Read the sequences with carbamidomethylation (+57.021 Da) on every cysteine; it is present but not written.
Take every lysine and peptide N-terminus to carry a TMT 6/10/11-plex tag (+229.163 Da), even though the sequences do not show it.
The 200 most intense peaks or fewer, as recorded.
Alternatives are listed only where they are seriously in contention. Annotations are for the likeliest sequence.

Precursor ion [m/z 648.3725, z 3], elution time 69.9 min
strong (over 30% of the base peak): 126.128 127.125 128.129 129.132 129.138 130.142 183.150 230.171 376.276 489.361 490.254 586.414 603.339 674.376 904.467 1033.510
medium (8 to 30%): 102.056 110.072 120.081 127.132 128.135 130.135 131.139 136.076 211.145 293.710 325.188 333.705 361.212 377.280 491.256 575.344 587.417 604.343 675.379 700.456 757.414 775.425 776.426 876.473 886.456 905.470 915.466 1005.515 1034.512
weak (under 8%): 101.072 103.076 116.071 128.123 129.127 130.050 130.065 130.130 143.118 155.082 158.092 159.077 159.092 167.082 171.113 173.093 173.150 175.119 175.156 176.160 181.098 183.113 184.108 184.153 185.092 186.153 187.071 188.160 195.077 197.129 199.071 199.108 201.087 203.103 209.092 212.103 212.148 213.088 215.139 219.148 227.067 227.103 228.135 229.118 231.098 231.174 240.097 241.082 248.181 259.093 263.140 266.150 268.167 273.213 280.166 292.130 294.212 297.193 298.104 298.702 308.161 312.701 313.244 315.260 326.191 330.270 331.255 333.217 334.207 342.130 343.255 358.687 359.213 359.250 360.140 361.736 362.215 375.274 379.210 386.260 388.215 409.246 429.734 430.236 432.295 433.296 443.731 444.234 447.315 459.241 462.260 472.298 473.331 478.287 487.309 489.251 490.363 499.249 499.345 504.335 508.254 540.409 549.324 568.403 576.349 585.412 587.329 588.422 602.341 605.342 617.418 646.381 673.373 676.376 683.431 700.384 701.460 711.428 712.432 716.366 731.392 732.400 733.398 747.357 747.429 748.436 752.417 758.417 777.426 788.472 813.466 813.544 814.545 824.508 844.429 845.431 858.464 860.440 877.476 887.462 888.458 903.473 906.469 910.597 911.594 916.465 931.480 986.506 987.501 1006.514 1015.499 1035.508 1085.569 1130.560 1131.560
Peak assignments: y1 +K 376.276 | y2 +I 489.361 | y3 +P 586.414 | y3²⁺ 293.710 | y4 +N 700.456 | y5 +L 813.544 | y6 +P 910.597 | b1 +M 361.212 | b2 +E 490.254 | b3 +I 603.339 | b4 +A 674.376 | b5 +T 775.425 | b6 +E 904.467 | b7 +E 1033.510 | b8 +P 1130.560 | y1-NH3 359.250 | y3-H2O 568.403 | y4-NH3 683.431 | b5-H2O 757.414 | b6-H2O 886.456 | b7-H2O 1015.499 | a1 333.217 | a2 462.260 | a3 575.344 | a4 646.381 | a5 747.429 | a6 876.473 | a7 1005.515 | AT-H2O internal 155.082 | AT internal 173.093 | PL-CO internal 183.150 | NP-CO internal 184.108 | EP-CO internal 199.108 | TE-CO internal 203.103 | EP-H2O internal 209.092 | PL internal 211.145 | NP internal 212.103 | TE-H2O internal 213.088 | EP internal 227.103 | LN internal 228.135 | TE internal 231.098 | EE-H2O internal 241.082 | EE internal 259.093 | PLN internal 325.188 | TEE-H2O internal 342.130 | TEE internal 360.140 | immonium E 102.056 | tag ion 230.171 | reporter ion 126.128 | reporter ion 127.125 | reporter ion 127.132 | reporter ion 128.123 | reporter ion 128.129 | reporter ion 128.135 | reporter ion 129.127 | reporter ion 129.132 | reporter ion 129.138 | reporter ion 130.130 | reporter ion 130.135 | reporter ion 130.142 | reporter ion 131.139 | PL-CO internal iso1 184.153 | PL internal iso1 212.148 | tag ion iso1 231.174 | y3²⁺ iso1 294.212 | PLN internal iso1 326.191 | b1 iso1 362.215 | y1 iso1 377.280 | y2 iso1 490.363 | b2 iso1 491.256 | a3 iso1 576.349 | y3 iso1 587.417 | y3 iso2 588.422 | b3 iso1 604.343 | b3 iso2 605.342 | b4 iso1 675.379 | y4 iso1 701.460 | a5 iso1 748.436 | b5-H2O iso1 758.417 | b5 iso1 776.426 | b5 iso2 777.426 | y5 iso1 814.545 | a6 iso1 877.476 | b6-H2O iso1 887.462 | b6-H2O iso2 888.458 | b6 iso1 905.470 | b6 iso2 906.469 | y6 iso1 911.594 | a7 iso1 1006.514 | b7 iso1 1034.512 | b7 iso2 1035.508 | b8 iso1 1131.560
Candidate: MEIATEEPLNPIK 0.99
Mods: only the fixed ones
Formula: C81[13C]8H149N17[15N]2O26S
Calculated mass: 1942.0851 Da
Precursor error: +5.4 ppm
Matched intensity: 83%
Cleavages seen: 12 of 12
Source protein: Inorganic pyrophosphatase 2, mitochondrial (Ppa2, Q91VM9)
Protein positions: 101-113
Order not fixed by the main ion series: none

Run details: Origin (species): Mus musculus. Conditions of this sample: material: skeletal muscle. Enzymatic digestion was performed using trypsin. The measurements were made on Q Exactive HF.